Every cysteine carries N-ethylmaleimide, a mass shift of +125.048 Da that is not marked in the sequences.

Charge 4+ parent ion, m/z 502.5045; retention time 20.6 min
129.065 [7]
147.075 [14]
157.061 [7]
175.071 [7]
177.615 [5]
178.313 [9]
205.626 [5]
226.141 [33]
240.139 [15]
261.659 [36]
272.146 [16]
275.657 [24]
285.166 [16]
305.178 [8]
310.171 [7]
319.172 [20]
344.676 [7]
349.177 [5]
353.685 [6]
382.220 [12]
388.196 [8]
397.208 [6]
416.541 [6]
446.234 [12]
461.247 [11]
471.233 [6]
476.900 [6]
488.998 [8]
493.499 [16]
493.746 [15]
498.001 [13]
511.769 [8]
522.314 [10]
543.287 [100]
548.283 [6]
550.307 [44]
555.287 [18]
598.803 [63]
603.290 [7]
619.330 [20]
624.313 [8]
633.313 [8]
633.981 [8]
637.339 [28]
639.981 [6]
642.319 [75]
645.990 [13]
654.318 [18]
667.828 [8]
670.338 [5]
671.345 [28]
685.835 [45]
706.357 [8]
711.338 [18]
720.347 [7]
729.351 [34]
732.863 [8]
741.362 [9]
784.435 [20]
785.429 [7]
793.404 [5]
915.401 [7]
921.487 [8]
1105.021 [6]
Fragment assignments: y4 446.234 | y5 543.287 | y5++ 272.146 | y6 671.345 | y7 784.435 | y8 921.487 | y8++ 461.247 | y9++ 511.769 | y10++ 555.287 | y11++ 598.803 | y12++ 642.319 | y13++ 685.835 | y14++ 729.351 | y19+++ 645.990 | b2 129.065 | b3 285.166 | b4 382.220 | b5++ 240.139 | b6 550.307 | b6++ 275.657 | b7 637.339 | b7++ 319.172 | b15++ 732.863 | y6-NH3 654.318 | y12-H2O++ 633.313 | y14-H2O++ 720.347 | b7-H2O 619.330 | b7-H2O++ 310.171 | b8-H2O 706.357 | b8-H2O++ 353.685 | b13-H2O++ 603.290 | a6 522.314 | parent-H2O++++ 498.001 | internal-SS-CO 147.075 | internal-SS-H2O 157.061 | internal-SS 175.071
Best match: AGRPPASSSSSTHLQPPSSR, probability 99%
Theoretical neutral mass: 2005.9930 Da | Mass error: -2.0 ppm | Matched intensity: 74% | Order not shown by the fragments: P17-R20

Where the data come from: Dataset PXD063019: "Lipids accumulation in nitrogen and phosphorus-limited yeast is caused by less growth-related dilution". The study covers Yarrowia lipolytica and Rhodotorula toruloides. Proteins were cut into peptides with trypsin. Peptide fragmentation: HCD.